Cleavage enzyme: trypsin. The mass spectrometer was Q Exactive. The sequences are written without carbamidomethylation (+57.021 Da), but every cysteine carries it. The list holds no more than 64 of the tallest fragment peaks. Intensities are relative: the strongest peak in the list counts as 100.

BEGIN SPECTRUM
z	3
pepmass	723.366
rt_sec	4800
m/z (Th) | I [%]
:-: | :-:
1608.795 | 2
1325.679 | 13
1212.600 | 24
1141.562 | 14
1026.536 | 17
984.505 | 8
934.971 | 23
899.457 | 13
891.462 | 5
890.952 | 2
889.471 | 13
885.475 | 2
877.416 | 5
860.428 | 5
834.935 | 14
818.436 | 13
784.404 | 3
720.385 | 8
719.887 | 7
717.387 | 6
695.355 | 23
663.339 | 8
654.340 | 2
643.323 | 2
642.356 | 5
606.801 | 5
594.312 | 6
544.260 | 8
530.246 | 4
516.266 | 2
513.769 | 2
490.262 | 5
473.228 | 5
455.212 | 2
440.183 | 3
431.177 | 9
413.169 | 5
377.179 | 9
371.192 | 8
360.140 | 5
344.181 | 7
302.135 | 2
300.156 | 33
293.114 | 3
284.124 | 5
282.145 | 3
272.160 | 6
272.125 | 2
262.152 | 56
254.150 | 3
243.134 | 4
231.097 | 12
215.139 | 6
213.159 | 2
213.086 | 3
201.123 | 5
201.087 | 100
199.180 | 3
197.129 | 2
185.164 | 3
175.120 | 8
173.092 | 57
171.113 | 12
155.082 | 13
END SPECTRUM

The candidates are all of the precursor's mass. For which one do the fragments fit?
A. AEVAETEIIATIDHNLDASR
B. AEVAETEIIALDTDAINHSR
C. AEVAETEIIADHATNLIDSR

The answer is AEVAETEIIADHATNLIDSR, option C.

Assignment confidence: 0.99
Explained peaks: 171.113 = VA internal; 173.092 = a2; 175.120 = y1; 201.087 = b2; 213.086 = ET-H2O internal; 215.139 = EI-CO internal; 231.097 = ET internal; 243.134 = EI internal; 262.152 = y2; 272.160 = a3; 282.145 = b3-H2O; 284.124 = AET-H2O internal; 300.156 = b3; 302.135 = AET internal; 344.181 = TEI internal; 360.140 = ETE internal; 371.192 = b4; 377.179 = y3; 431.177 = AETE internal; 473.228 = ETEI internal; 490.262 = y4; 513.769 = y9++; 606.801 = y11++; 654.340 = y12-H2O++; 663.339 = y12++; 717.387 = y6; 719.887 = y13++; 720.385 = y13++ M+1; 784.404 = y14++; 818.436 = y7; 834.935 = y15++; 889.471 = y8; 890.952 = y16-NH3++; 899.457 = y16++; 934.971 = y17++; 984.505 = y18++; 1026.536 = y9; 1141.562 = y10; 1212.600 = y11; 1325.679 = y12